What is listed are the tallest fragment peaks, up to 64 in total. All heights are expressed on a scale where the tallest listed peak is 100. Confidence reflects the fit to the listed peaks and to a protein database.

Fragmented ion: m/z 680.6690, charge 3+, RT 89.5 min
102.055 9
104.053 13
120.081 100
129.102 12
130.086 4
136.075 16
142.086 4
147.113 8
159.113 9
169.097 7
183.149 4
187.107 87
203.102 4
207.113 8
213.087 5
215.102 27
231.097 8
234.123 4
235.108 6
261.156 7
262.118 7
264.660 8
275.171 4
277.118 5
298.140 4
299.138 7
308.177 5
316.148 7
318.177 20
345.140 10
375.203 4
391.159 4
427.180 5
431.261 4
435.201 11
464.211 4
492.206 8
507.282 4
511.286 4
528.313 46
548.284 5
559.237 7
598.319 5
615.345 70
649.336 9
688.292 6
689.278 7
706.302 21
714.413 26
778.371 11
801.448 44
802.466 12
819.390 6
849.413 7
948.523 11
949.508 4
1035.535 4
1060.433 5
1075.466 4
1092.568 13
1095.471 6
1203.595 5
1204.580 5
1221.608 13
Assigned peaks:
* 147.113 = y1 +K
* 261.156 = y2 +N
* 318.177 = y3 +G
* 431.261 = y4 +I
* 528.313 = y5 +P
* 264.660 = y5²⁺
* 615.345 = y6 +S
* 308.177 = y6²⁺
* 714.413 = y7 +V
* 801.448 = y8 +S
* 948.523 = y9 +F
* 1092.568 = y11 +GS
* 1221.608 = y12 +E
* 215.102 = b2 +DV
* 316.148 = b3 +T
* 559.237 = b5 +EN
* 706.302 = b6 +F
* 819.390 = b7 +I
* 129.102 = y1-H2O
* 130.086 = y1-NH3
* 511.286 = y5-NH3
* 598.319 = y6-NH3
* 1203.595 = y12-H2O
* 1204.580 = y12-NH3
* 298.140 = b3-H2O
* 427.180 = b4-H2O
* 688.292 = b6-H2O
* 689.278 = b6-NH3
* 1075.466 = b10-NH3
* 187.107 = a2
* 203.102 = internal-TE-CO
* 207.113 = internal-SF-CO
* 213.087 = internal-TE-H2O
* 231.097 = internal-TE
* 234.123 = internal-NF-CO
* 235.108 = internal-SF
* 262.118 = internal-NF
* 345.140 = internal-TEN
* 375.203 = internal-NFI
* 391.159 = internal-ENF
* 492.206 = internal-TENF
* 102.055 = imm(E)
* 120.081 = imm(F)
Putative IDs: {"DVTENFIEGSFSVSPIGNK": "99%"}
Modifications: none
Elemental formula: C90H138N22O32
Calculated monoisotopic mass: 2038.9848 Da
Error: +0.2 ppm
Bonds covered: 15 of 18
Precursor neutral mass: 2038.985 Da
Order not shown by the fragments: D1-V2, E4-N5, G9-S10

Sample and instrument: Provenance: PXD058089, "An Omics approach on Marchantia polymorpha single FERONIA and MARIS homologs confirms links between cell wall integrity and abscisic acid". The sample material stems from Marchantia polymorpha. Experimental condition: run type: fraction series; material: thallus with rhizoids; pooled conditions: Tak-1, Tak-2, Mpfer-1, Mpmri-1; extract: strong cation exchange fractionation; fraction: SCX fraction 5. Peptides were produced with trypsin as the protease. Instrument: Q Exactive Plus (fragmentation by HCD).